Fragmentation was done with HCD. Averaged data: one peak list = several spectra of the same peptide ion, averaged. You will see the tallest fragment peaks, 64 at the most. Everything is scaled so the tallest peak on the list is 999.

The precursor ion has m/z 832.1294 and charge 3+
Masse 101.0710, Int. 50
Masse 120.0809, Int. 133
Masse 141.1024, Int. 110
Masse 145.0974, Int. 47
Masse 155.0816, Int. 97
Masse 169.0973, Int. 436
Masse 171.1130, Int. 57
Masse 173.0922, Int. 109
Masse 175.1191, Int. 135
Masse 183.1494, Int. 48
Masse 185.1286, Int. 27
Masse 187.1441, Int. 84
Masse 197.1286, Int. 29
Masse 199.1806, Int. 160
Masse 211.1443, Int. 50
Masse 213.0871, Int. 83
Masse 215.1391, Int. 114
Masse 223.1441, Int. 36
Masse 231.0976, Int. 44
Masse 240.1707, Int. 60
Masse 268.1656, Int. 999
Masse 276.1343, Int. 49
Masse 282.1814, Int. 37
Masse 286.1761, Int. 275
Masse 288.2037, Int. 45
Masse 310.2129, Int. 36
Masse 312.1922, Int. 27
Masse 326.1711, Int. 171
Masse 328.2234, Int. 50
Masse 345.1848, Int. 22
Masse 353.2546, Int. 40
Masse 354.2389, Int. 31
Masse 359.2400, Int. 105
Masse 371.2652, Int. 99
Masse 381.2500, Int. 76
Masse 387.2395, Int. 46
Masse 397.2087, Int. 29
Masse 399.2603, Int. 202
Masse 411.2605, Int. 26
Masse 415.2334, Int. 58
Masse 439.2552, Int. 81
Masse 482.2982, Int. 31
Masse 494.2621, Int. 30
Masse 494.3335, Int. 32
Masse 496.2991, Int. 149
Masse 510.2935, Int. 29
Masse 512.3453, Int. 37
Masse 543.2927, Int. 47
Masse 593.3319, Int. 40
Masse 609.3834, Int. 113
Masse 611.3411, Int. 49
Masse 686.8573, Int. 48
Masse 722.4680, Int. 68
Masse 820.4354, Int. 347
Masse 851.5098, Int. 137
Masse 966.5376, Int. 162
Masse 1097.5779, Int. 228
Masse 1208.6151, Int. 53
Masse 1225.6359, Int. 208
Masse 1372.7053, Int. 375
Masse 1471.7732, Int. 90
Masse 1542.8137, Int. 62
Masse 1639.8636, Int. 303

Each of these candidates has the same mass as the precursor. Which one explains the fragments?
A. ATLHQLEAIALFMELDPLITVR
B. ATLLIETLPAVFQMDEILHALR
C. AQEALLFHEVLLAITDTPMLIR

B, that is, ATLLIETLPAVFQMDEILHALR.

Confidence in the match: 99%
Matched peaks:
101.0710: imm(Q)
120.0809: imm(F)
141.1024: internal PA-CO
145.0974: a2+
155.0816: b2-H2O+
169.0973: internal PA
171.1130: internal AV
173.0922: b2+
175.1191: y1+
183.1494: internal LP-CO
185.1286: internal AL
187.1441: internal TL-CO
197.1286: internal TL-H2O
211.1443: internal LP
213.0871: internal ET-H2O
215.1391: internal TL
231.0976: internal ET
268.1656: b3-H2O+
276.1343: internal FQ
282.1814: internal LPA
286.1761: b3+
288.2037: y2+
310.2129: internal TLL-H2O
312.1922: internal TLP
328.2234: internal TLL
359.2400: y3+
371.2652: a4+
381.2500: b4-H2O+
399.2603: b4+
415.2334: internal PAVF
494.3335: b5-H2O+
496.2991: y4+
512.3453: b5+
543.2927: internal PAVFQ
609.3834: y5+
686.8573: y11++
722.4680: y6+
820.4354: y14++
851.5098: y7+
966.5376: y8+
1097.5779: y9+
1208.6151: y10-NH3+
1225.6359: y10+
1372.7053: y11+
1471.7732: y12+
1542.8137: y13+
1639.8636: y14+